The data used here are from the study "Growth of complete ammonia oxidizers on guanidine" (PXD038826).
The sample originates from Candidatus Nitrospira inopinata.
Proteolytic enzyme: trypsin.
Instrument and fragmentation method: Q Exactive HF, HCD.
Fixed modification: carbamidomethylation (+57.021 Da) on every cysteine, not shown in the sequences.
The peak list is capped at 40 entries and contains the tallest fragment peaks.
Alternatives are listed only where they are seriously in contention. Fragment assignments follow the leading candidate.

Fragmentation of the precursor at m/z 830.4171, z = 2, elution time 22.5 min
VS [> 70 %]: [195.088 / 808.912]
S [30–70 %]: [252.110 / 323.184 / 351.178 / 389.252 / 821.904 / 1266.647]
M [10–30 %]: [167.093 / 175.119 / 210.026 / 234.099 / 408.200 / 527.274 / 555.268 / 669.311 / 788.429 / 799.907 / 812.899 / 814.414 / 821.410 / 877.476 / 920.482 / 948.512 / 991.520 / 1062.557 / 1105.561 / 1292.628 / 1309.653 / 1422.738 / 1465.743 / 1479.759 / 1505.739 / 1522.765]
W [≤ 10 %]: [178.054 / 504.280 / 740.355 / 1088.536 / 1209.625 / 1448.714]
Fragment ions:
- 175.119: y1
- 389.252: y3
- 504.280: y4
- 920.482: y8
- 991.520: y9
- 1105.561: y10
- 1309.653: y12
- 1465.743: y14
- 1522.765: y15
- 195.088: b2
- 252.110: b3
- 351.178: b4
- 408.200: b5
- 555.268: b6
- 669.311: b7
- 740.355: b8
- 1088.536: y10-NH3
- 1292.628: y12-NH3
- 1448.714: y14-NH3
- 1505.739: y15-NH3
- 234.099: b3-H2O
- 167.093: a2
- 323.184: a4
- 527.274: a6
- 821.410: precursor-H2O(2+)
- 821.904: precursor-NH3(2+)
Suggested sequence: HGGVGFNASTGK(carb)DLTR [85%]
Modified residues: carbamylation on K12; Molecular formula: C69H110N24O24; Theoretical neutral mass: 1658.8125 Da; Precursor mass error: +4.3 ppm; Intensity explained: 65%; Bond coverage: 11 of 15; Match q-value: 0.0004; Protein: Putative Peptidase M16 (NITINOP_1496, A0A0S4KQ42); Order not shown by the fragments: S9-K12, L14-T15